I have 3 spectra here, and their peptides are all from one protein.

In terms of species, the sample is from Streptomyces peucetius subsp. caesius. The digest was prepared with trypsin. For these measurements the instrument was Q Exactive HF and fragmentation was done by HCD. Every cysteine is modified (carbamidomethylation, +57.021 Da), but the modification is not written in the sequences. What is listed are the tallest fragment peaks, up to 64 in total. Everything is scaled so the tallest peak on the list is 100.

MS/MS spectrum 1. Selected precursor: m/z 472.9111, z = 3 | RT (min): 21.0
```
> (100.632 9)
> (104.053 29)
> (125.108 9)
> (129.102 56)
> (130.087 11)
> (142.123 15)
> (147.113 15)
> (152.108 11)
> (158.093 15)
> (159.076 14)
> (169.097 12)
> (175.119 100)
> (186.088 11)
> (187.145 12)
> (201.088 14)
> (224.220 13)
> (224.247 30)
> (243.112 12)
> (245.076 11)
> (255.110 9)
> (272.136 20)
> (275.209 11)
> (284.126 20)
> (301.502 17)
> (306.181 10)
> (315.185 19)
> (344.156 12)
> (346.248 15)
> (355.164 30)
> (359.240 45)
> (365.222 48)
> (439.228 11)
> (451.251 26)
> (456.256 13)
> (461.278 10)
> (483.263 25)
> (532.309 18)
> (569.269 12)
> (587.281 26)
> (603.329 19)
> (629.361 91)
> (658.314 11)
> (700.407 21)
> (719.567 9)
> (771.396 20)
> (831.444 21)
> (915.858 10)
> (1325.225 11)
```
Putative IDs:
1) LTGNAEMAPADAKK	99%
Marked peaks:
```
> (100.632 9) [none]
> (104.053 29) [imm(M)]
> (125.108 9) [none]
> (129.102 56) [y1-H2O]
> (130.087 11) [y1-NH3]
> (142.123 15) [none]
> (147.113 15) [y1]
> (152.108 11) [none]
> (158.093 15) [none]
> (159.076 14) [none]
> (169.097 12) [none]
> (175.119 100) [none]
> (186.088 11) [none]
> (187.145 12) [a2]
> (201.088 14) [none]
> (224.220 13) [none]
> (224.247 30) [none]
> (243.112 12) [int(GNA)]
> (245.076 11) [none]
> (255.110 9) [none]
> (272.136 20) [none]
> (275.209 11) [y2]
> (284.126 20) [int(PAD)]
> (301.502 17) [none]
> (306.181 10) [y6-H2O^2+]
> (315.185 19) [y6^2+]
> (344.156 12) [int(TGNA)]
> (346.248 15) [y3]
> (355.164 30) [int(APAD)]
> (359.240 45) [none]
> (365.222 48) [none]
> (439.228 11) [b5-H2O]
> (451.251 26) [none]
> (456.256 13) [none]
> (461.278 10) [y4]
> (483.263 25) [none]
> (532.309 18) [y5]
> (569.269 12) [none]
> (587.281 26) [none]
> (603.329 19) [none]
> (629.361 91) [y6]
> (658.314 11) [none]
> (700.407 21) [y7]
> (719.567 9) [none]
> (771.396 20) [none]
> (831.444 21) [y8]
> (915.858 10) [none]
> (1325.225 11) [none]
```

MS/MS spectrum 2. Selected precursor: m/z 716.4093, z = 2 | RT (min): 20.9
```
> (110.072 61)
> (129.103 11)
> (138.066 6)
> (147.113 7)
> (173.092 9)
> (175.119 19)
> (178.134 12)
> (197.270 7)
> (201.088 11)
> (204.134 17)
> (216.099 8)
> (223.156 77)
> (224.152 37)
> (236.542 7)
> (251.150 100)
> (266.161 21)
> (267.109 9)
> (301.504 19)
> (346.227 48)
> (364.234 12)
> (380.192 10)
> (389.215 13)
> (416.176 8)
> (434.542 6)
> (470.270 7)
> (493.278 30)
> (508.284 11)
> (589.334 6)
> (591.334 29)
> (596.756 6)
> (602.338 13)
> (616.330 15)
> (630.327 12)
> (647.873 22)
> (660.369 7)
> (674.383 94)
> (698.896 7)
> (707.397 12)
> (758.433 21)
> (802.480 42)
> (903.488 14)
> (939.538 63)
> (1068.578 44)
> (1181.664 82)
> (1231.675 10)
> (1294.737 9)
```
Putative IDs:
1) HLLEHKPSTLTR	99%
Marked peaks:
```
> (110.072 61) [imm(H)]
> (129.103 11) [none]
> (138.066 6) [none]
> (147.113 7) [none]
> (173.092 9) [none]
> (175.119 19) [y1]
> (178.134 12) [none]
> (197.270 7) [none]
> (201.088 11) [none]
> (204.134 17) [none]
> (216.099 8) [none]
> (223.156 77) [a2]
> (224.152 37) [none]
> (236.542 7) [none]
> (251.150 100) [b2]
> (266.161 21) [int(HK)]
> (267.109 9) [int(EH)]
> (301.504 19) [none]
> (346.227 48) [b3-H2O]
> (364.234 12) [b3]
> (380.192 10) [int(LEH)]
> (389.215 13) [none]
> (416.176 8) [none]
> (434.542 6) [none]
> (470.270 7) [y8^2+]
> (493.278 30) [b4]
> (508.284 11) [int(LEHK)]
> (589.334 6) [none]
> (591.334 29) [y10^2+]
> (596.756 6) [none]
> (602.338 13) [a5]
> (616.330 15) [none]
> (630.327 12) [b5]
> (647.873 22) [y11^2+]
> (660.369 7) [none]
> (674.383 94) [y6]
> (698.896 7) [none]
> (707.397 12) [p-H2O^2+]
> (758.433 21) [b6]
> (802.480 42) [y7]
> (903.488 14) [none]
> (939.538 63) [y8]
> (1068.578 44) [y9]
> (1181.664 82) [y10]
> (1231.675 10) [none]
> (1294.737 9) [y11]
```
Probably co-isolated: AESGAIDKATVNAGK (2+), giving y1 147.11, b2 201.09, y2 204.13, y4 389.22, b5 416.18, y6 589.33, y7 660.37, y9 903.49

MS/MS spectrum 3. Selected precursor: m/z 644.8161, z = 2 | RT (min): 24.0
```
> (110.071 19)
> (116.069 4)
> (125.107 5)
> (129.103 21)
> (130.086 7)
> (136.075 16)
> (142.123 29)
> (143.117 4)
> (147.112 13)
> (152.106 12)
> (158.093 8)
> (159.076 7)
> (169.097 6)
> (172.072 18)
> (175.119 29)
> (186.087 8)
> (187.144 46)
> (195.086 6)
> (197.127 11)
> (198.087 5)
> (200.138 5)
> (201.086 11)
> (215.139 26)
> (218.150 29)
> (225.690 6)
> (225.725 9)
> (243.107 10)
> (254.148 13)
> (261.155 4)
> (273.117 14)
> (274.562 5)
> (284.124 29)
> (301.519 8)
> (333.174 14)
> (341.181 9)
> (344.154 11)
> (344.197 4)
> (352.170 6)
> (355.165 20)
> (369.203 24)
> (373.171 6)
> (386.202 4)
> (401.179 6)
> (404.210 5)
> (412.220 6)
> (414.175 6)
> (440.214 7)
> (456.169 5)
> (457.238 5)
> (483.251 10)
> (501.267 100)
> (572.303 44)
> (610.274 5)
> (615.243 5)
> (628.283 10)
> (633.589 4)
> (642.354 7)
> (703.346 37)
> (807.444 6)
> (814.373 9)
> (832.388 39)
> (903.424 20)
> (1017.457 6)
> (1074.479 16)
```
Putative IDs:
1) LTGNAEMAPADAK	99%
Marked peaks:
```
> (110.071 19) [none]
> (116.069 4) [none]
> (125.107 5) [none]
> (129.103 21) [y1-H2O]
> (130.086 7) [y1-NH3]
> (136.075 16) [none]
> (142.123 29) [none]
> (143.117 4) [none]
> (147.112 13) [y1]
> (152.106 12) [none]
> (158.093 8) [int(NA-CO)]
> (159.076 7) [int(TG)]
> (169.097 6) [int(AP)]
> (172.072 18) [int(GN)]
> (175.119 29) [none]
> (186.087 8) [int(NA)]
> (187.144 46) [a2]
> (195.086 6) [none]
> (197.127 11) [b2-H2O]
> (198.087 5) [none]
> (200.138 5) [y2-H2O]
> (201.086 11) [int(AE)]
> (215.139 26) [b2]
> (218.150 29) [y2]
> (225.690 6) [none]
> (225.725 9) [none]
> (243.107 10) [int(GNA)]
> (254.148 13) [b3-H2O]
> (261.155 4) [none]
> (273.117 14) [int(TGN)]
> (274.562 5) [none]
> (284.124 29) [int(PAD)]
> (301.519 8) [none]
> (333.174 14) [y3]
> (341.181 9) [none]
> (344.154 11) [int(TGNA)]
> (344.197 4) [none]
> (352.170 6) [y7^2+]
> (355.165 20) [none]
> (369.203 24) [none]
> (373.171 6) [none]
> (386.202 4) [b4]
> (401.179 6) [none]
> (404.210 5) [y4]
> (412.220 6) [none]
> (414.175 6) [none]
> (440.214 7) [b5-NH3]
> (456.169 5) [none]
> (457.238 5) [b5]
> (483.251 10) [y5-H2O]
> (501.267 100) [y5]
> (572.303 44) [y6]
> (610.274 5) [none]
> (615.243 5) [none]
> (628.283 10) [none]
> (633.589 4) [none]
> (642.354 7) [none]
> (703.346 37) [y7]
> (807.444 6) [none]
> (814.373 9) [y8-H2O]
> (832.388 39) [y8]
> (903.424 20) [y9]
> (1017.457 6) [y10]
> (1074.479 16) [y11]
```

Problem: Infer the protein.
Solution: Large ribosomal subunit protein bL35 (rpmI, A0ABY6I2H5).

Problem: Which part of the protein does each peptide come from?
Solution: HLLEHKPSTLTR (31-42), LTGNAEMAPADAK (44-56), LTGNAEMAPADAKK (44-57).

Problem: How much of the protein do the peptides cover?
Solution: The protein has 64 residues and they cover 26 of them (41%).